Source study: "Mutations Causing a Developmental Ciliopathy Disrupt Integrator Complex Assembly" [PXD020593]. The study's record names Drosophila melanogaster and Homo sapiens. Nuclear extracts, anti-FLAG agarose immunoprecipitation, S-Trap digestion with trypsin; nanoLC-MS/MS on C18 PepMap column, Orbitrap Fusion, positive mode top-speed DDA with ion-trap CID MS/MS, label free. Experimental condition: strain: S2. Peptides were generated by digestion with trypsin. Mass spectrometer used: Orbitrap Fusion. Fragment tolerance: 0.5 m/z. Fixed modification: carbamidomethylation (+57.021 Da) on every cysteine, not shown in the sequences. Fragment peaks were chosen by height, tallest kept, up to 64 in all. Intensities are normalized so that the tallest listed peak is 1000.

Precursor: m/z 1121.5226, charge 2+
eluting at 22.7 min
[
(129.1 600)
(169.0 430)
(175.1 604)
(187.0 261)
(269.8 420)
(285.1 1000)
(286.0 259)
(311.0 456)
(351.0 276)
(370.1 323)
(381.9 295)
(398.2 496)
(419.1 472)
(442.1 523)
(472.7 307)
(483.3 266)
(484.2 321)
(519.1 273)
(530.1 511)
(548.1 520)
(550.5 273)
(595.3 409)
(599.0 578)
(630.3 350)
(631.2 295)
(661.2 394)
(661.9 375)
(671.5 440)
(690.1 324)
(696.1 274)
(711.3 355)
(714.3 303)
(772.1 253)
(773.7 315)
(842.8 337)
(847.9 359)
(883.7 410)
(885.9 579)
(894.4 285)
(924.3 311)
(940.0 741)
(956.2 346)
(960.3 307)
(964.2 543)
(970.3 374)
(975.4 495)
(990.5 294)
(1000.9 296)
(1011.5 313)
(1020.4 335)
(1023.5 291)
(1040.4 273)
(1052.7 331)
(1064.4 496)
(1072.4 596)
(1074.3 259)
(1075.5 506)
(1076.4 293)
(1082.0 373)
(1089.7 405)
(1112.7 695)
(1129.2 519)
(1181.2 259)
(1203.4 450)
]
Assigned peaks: 175.1: y1 +R, 442.1: y4 +PGL, 630.3: y6 +ST, 960.3: y9 +GSW, 1075.5: y10 +D, 1203.4: y11 +Q, 847.9: y15++, 1020.4: y18++ +DTE, 419.1: b4, 548.1: b5 +E, 661.2: b6 +I, 530.1: b5-H2O, 772.1: b7-NH3, 1112.7: parent-H2O++, 1076.4: y10 isotope
Best match: SDDTEIQLHQDGSWSTPGLR
Estimated confidence: 99%
Formula: C94H144N28O36
Theoretical neutral mass: 2241.0298 Da
Precursor mass error: +0.4 ppm
Explained intensity: 26%
Backbone bonds with an ion: 10 of 19
Residues whose order the peaks leave open: S1-D2, D3-T4, Q7-H9, G12-W14, S15-T16, P17-L19